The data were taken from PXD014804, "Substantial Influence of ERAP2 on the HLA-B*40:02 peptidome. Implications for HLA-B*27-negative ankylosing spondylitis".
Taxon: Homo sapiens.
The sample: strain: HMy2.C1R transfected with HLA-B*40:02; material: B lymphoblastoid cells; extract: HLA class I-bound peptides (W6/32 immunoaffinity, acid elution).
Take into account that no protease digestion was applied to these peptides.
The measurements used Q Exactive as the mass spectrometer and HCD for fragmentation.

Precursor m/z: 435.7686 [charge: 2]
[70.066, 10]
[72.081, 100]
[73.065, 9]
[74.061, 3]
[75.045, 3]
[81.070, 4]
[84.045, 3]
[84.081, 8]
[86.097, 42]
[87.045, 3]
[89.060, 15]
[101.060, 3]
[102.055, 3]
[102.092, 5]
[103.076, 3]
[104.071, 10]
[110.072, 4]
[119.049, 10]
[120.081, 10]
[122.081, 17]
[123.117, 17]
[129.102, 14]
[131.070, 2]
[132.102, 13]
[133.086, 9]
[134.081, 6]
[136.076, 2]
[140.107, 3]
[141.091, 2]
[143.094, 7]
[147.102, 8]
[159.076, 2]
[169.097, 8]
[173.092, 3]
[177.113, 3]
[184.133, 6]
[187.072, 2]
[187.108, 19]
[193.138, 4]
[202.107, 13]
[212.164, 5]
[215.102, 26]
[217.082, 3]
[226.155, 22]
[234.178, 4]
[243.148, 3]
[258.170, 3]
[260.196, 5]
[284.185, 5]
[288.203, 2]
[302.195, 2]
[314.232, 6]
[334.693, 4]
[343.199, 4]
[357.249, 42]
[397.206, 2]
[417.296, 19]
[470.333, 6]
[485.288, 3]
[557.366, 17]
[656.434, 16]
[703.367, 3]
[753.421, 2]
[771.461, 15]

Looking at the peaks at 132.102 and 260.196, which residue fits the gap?
The gap is 128.094, which matches lysine (K), residue mass 128.095.

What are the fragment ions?
132.102,y1 +L
260.196,y2 +K
357.249,y3 +P
470.333,y4 +L
557.366,y5 +S
656.434,y6 +V
771.461,y7 +D
215.102,b2 +VD
187.108,a2
226.155,internal-PK
70.066,imm(P)
72.081,imm(V)
84.081,imm(K-17)
86.097,imm(L/I)

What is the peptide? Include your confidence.
VDVSLPKL [99%]